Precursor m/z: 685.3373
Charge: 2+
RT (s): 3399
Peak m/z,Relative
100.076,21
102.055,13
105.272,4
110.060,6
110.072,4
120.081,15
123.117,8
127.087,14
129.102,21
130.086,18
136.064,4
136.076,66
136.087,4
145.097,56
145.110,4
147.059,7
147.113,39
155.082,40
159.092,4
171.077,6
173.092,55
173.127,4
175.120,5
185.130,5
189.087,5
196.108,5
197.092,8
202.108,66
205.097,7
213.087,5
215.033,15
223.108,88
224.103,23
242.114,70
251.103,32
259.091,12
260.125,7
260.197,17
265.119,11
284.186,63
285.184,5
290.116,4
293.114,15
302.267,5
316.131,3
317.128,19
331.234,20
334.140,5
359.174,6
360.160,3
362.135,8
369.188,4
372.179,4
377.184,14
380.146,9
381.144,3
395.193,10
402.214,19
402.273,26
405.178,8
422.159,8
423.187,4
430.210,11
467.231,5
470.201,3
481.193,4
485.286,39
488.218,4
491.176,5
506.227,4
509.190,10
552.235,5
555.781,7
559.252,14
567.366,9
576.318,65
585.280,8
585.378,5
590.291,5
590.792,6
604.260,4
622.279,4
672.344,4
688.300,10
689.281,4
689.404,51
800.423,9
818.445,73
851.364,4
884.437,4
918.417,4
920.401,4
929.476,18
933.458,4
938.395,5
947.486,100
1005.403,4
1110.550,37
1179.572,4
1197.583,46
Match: ATSYEEIC(pam)AAIK
Probability: 0.90
Modifications: propionamide on C8
Molecular formula: C59H96N14O21S
Mass error: +0.4 ppm
Cleavages seen: 10 of 11
Source protein: Glyceraldehyde-3-phosphate dehydrogenase (GAP, D7FSU9)
Taxon: Ectocarpus siliculosus
Annotation:
147.113  y1
260.197  y2
331.234  y3
402.273  y4
576.318  y5
689.404  y6
818.445  y7
947.486  y8
1110.550  y9
555.781  y9^2
1197.583  y10
173.092  b2
260.125  b3
423.187  b4
552.235  b5
129.102  y1-H2O
130.086  y1-NH3
929.476  y8-H2O
1179.572  y10-H2O
590.291  y10-H2O^2
155.082  b2-H2O
242.114  b3-H2O
405.178  b4-H2O
145.097  a2
395.193  a4
171.077  int. TS-H2O
185.130  int. AI
189.087  int. TS
223.108  int. SY-CO
251.103  int. SY
259.091  int. EE
265.119  int. YE-CO
293.114  int. YE
317.128  int. C(pam)AA
359.174  int. IC(pam)A
362.135  int. SYE-H2O
372.179  int. EEI
380.146  int. SYE
422.159  int. YEE
430.210  int. IC(pam)AA
481.193  int. TSYE
488.218  int. EIC(pam)A
509.190  int. SYEE
102.055  imm E
136.076  imm Y
590.792  y10-H2O^2 isotope

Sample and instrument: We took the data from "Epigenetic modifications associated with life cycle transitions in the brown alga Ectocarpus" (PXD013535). Origin (species): Ectocarpus siliculosus. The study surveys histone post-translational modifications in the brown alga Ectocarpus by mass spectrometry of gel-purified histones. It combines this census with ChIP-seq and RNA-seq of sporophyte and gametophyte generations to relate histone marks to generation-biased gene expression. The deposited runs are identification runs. Sample conditions: strain: Ec32; material: histones from isolated nuclei; extract: acid-extracted histones, SDS-PAGE gel band, protease digest. Digestion protease: trypsin. Instrument and fragmentation method: Q Exactive HF-X, HCD.